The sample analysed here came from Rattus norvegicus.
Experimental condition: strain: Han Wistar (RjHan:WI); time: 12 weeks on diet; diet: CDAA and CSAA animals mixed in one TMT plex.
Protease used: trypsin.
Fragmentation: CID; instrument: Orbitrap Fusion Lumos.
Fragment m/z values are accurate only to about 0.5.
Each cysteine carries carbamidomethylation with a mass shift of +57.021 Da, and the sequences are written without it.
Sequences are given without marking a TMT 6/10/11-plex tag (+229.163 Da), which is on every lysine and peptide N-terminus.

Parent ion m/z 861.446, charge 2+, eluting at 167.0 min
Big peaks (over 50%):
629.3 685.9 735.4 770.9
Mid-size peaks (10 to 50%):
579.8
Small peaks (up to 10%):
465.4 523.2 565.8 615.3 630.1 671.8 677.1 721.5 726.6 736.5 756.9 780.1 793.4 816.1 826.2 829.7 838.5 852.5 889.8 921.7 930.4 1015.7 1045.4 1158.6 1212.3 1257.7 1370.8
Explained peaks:
b5 930.4
b6 1045.4
b6²⁺ 523.2
b7 1158.6
b7²⁺ 579.8
b8 1257.7
b8²⁺ 629.3
b9 1370.8
b9²⁺ 685.9
b10²⁺ 735.4
b11²⁺ 770.9
Hits:
#1 FCQQHDIVIVAY | almost certain
PTMs: only the fixed ones | Calculated monoisotopic mass: 1720.8810 Da | Explained intensity: 89% | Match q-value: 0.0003 | Protein match: RCG27878 (Akr1d1, A6IEQ7) | Residues: 207-218 | Taxon: Rattus norvegicus | Peptide ends: one end was not made by the enzyme | Order not shown by the fragments: F1-H5